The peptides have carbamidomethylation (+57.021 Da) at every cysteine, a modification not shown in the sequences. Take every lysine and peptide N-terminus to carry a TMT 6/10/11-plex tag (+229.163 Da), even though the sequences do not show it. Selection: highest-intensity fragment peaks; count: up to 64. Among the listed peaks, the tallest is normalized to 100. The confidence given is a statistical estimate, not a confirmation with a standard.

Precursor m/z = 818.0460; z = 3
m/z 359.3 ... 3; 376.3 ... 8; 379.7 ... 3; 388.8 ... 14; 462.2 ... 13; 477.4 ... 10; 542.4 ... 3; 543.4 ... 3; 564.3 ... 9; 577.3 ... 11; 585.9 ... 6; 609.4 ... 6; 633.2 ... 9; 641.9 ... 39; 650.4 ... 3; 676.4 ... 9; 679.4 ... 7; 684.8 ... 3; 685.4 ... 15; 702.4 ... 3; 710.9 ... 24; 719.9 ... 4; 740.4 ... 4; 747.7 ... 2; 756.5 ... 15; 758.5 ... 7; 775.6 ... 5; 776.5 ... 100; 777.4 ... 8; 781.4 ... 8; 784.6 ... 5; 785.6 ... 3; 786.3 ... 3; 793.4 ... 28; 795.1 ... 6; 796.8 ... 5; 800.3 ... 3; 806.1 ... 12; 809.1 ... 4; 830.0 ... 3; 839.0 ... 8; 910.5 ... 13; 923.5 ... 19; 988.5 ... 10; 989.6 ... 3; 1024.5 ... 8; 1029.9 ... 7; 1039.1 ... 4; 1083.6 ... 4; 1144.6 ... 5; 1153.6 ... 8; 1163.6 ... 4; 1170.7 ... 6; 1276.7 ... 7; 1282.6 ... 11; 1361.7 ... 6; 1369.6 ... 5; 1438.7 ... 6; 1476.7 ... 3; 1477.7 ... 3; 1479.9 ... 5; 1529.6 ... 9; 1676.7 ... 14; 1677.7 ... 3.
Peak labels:
m/z 376.3: y1 +K
m/z 477.4: y2 +T
m/z 564.3: y3 +S
m/z 679.4: y4 +D
m/z 776.5: y5 +P
m/z 388.8: y5++
m/z 923.5: y6 +F
m/z 1083.6: y7 +C
m/z 542.4: y7++
m/z 1170.7: y8 +S
m/z 585.9: y8++
m/z 650.4: y9++ +E
m/z 609.4: b3 +SYE
m/z 781.4: b5 +TA
m/z 910.5: b6 +E
m/z 1024.5: b7 +N
m/z 1153.6: b8 +E
m/z 1282.6: b9 +E
m/z 641.9: b9++
m/z 1369.6: b10 +S
m/z 685.4: b10++
m/z 1529.6: b11 +C
m/z 1676.7: b12 +F
m/z 839.0: b12++
m/z 988.5: b15++ +PDS
m/z 1039.1: b16++ +T
m/z 359.3: y1-NH3
m/z 758.5: y5-H2O
m/z 676.4: b10-H2O++
m/z 756.5: b11-H2O++
m/z 830.0: b12-H2O++
m/z 462.2: b2-H2O or y6++
m/z 777.4: y5 isotope
m/z 1677.7: b12 isotope
Best candidate: SYETAENEESCFPDSTK (99%)
Modified residues: only the fixed ones; Formula: C98[13C]8H160N22[15N]2O40S; Error: +0.3 ppm; Matched intensity: 68%; Bond coverage: 13 of 16; Protein's organism: Homo sapiens

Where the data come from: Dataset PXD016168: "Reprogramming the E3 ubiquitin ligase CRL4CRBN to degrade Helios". This one is from Homo sapiens. The sample: run type: fraction series; strain: Jurkat; material: cells; health: T-cell acute lymphoblastic leukemia cell line; time: 4 hours; tmt channels: vehicle (DMSO) x3, ALV1 1 µM, ALV2 1 µM; fraction: 23. Digestion of the proteins employed trypsin. Note that the data were acquired on Orbitrap Fusion Lumos with CID fragmentation. Expect fragment mass errors of up to 0.5 m/z.